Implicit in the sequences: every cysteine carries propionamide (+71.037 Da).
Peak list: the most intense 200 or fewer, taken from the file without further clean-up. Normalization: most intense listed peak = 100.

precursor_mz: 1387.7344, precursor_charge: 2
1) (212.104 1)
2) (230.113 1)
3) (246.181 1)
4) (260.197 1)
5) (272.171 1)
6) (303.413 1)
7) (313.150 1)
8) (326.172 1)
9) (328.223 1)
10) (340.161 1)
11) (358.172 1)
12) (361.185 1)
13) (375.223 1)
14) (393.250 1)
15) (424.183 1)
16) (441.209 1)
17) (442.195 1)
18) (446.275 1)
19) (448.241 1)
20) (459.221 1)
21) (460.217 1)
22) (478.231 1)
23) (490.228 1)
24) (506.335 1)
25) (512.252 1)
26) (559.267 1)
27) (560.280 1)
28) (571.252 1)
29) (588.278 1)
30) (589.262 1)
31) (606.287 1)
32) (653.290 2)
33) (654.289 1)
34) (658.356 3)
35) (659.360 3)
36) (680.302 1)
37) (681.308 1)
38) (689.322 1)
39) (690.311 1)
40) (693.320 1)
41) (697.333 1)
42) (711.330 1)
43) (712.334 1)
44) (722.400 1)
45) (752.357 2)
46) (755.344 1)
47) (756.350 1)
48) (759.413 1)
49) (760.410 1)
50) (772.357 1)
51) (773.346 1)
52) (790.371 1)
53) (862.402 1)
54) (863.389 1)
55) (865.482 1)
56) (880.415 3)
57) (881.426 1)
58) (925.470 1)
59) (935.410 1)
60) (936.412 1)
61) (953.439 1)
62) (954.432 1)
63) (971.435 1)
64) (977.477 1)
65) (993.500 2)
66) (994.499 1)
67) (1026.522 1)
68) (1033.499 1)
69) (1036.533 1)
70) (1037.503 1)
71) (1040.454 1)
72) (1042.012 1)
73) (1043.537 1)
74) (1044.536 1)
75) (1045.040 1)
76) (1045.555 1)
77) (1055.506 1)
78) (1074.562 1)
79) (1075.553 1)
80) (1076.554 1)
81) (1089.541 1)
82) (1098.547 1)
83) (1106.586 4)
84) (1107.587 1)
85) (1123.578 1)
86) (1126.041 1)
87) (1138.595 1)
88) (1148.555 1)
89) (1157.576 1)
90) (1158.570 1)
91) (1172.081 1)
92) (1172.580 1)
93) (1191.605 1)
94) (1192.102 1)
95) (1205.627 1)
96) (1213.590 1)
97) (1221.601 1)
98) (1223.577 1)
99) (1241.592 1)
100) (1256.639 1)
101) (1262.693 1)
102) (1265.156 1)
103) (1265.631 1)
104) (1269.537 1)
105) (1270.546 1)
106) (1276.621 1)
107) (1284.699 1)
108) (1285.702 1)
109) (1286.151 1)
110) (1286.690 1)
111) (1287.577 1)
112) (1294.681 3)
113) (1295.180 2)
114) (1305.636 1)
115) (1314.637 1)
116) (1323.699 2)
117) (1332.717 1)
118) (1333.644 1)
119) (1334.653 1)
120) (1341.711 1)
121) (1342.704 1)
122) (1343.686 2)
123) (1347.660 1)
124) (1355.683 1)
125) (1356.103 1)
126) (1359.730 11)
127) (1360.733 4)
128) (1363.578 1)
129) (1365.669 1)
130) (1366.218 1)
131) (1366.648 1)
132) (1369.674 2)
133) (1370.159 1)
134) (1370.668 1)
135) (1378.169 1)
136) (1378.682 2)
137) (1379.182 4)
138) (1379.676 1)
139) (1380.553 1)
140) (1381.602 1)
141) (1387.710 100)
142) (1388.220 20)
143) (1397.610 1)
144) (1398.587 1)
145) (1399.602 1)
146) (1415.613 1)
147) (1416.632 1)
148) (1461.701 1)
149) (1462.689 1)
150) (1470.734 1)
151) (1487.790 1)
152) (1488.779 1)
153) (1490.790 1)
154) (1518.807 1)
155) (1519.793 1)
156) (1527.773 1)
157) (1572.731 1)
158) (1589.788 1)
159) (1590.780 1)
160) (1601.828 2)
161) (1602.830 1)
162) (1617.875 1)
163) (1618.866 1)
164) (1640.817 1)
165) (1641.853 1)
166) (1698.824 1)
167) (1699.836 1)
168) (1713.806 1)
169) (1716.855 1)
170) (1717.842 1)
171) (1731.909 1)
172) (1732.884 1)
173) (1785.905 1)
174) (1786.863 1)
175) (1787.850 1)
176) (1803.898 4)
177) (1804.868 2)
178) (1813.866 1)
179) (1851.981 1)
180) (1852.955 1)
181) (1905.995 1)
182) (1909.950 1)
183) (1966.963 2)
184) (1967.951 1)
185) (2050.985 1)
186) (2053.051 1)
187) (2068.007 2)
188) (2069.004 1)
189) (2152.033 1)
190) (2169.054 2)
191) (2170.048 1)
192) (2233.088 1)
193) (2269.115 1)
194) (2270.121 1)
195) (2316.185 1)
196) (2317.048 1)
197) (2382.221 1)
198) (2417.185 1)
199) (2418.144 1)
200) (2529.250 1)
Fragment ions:
246.181	y2
393.250	y3
506.335	y4
722.400	y6
1043.537	y9
1157.576	y10
1256.639	y11
1909.950	y17
1138.595	y20(2+)
1294.681	y23(2+)
865.482	b8
1332.717	b12
1518.807	b14
1617.875	b15
1731.909	b16
1905.995	b18
2053.051	b19
2269.115	b21
2382.221	b22
1191.605	b22(2+)
2529.250	b23
1265.156	b23(2+)
1026.522	y9-NH3
1286.151	y23-NH3(2+)
1126.041	b21-H2O(2+)
1158.570	y10+i
1192.102	b22(2+)+i
1295.180	y23(2+)+i
1618.866	b15+i
2270.121	b21+i
Possible sequences:
- SVPNTPLRPNQQSVVNSSFSELFVK - highly likely, 90%
Molecular formula: C123H196N34O39 | Matched intensity: 7% | Species: Homo sapiens | Measured neutral mass: 2773.454 Da | Order not shown by the fragments: S1-V2, P3-T5, P6-R8, P9-Q12, S13-V14, S20-E21, V24-K25

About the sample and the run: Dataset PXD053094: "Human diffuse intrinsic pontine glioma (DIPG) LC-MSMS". Sample organism: Homo sapiens. The sample: material: anti-Flag immunoprecipitate from whole-cell lysate; extract: Flag affinity pull-down, SDS-PAGE gel bands. For digestion, trypsin was used. Measured on Q Exactive HF (HCD).